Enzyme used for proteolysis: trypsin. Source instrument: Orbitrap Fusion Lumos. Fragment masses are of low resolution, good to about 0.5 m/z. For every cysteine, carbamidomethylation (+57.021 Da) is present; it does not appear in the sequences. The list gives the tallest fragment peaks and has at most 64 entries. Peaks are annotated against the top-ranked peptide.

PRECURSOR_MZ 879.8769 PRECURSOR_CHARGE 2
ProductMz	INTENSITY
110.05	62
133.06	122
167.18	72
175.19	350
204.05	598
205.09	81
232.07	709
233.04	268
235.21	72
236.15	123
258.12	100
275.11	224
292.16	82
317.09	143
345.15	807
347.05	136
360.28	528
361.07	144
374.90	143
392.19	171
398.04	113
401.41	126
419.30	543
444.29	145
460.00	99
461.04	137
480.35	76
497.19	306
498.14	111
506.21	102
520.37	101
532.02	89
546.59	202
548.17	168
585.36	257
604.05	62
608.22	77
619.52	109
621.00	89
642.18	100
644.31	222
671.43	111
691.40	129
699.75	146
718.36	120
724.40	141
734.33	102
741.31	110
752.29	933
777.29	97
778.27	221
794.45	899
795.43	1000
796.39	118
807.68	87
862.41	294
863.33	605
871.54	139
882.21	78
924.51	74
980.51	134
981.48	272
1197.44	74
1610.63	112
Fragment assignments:
mz,ion
175.19,y1
360.28,y3
497.19,y4
794.45,y7
398.04,y7 2+
980.51,y9
232.07,b2
345.15,b3
480.35,y4-NH3
133.06,a1
204.05,a2
317.09,a3
110.05,immonium H
498.14,y4 isotope
Possible sequences:
* CALCNCGEPSLHGQR [very strong, 99%]
PTMs: only the fixed ones
Elemental formula: C68H111N25O24S3
Calculated monoisotopic mass: 1757.7396 Da
Mass error: -0.2 ppm
Explained intensity: 35%